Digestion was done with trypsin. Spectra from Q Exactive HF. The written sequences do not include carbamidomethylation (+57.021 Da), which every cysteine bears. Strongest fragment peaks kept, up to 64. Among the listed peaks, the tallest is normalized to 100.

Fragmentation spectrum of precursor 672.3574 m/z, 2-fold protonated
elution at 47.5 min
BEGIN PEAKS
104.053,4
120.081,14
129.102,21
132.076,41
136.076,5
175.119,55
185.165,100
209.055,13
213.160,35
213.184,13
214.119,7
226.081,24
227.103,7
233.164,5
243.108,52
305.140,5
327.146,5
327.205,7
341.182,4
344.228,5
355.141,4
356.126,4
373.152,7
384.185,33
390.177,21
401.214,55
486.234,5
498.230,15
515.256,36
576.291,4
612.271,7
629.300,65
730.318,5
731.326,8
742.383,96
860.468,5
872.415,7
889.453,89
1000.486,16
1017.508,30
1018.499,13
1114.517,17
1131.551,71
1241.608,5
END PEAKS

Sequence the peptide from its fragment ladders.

Precursor m/z 672.3574 at 2+ works out to 1342.700 Da neutral mass.

With water plus a proton (19.018) as the starting point, the y ladder from the C-terminus reads:
y1 175.119: +156.101 = R
y3 401.214: +226.095 = a mass that would fit E + P
y4 515.256: +114.042 = N
y5 629.300: +114.044 = N
y6 742.383: +113.083 = L/I
y7 889.453: +147.070 = F
y8 1017.508: +128.055 = Q
y9 1131.551: +114.043 = N
Subtracting the last y ion from MH+: 212.16 = a mass that would fit L/I + V

b ladder, starting at 1.007 for a proton, read from the N-terminus:
b2 213.160: +212.153 = a mass that would fit L/I + V
b3 327.205: +114.045 = N

The steps fix [212.153]NQFLNN[226.095]R, where a mass stands for residues that they leave open. Any L could be I.

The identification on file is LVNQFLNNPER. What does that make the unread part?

212.153 Da is LV, whose residues add up to 212.152.
226.095 Da is PE, whose residues add up to 226.095.
Calculated mass 1342.699 Da; observed 1342.700 Da.

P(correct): 0.99
Annotation: y1 at 175.119, y3 at 401.214, y4 at 515.256, y5 at 629.300, y6 at 742.383, y7 at 889.453, y8 at 1017.508, y9 at 1131.551, b2 at 213.160, b3 at 327.205, y3-NH3 at 384.185, y4-NH3 at 498.230, y5-NH3 at 612.271, y8-NH3 at 1000.486, y9-NH3 at 1114.517, a2 at 185.165, internal-VN at 214.119, internal-PE at 227.103, internal-NQ at 243.108, internal-NQF at 390.177, imm(F) at 120.081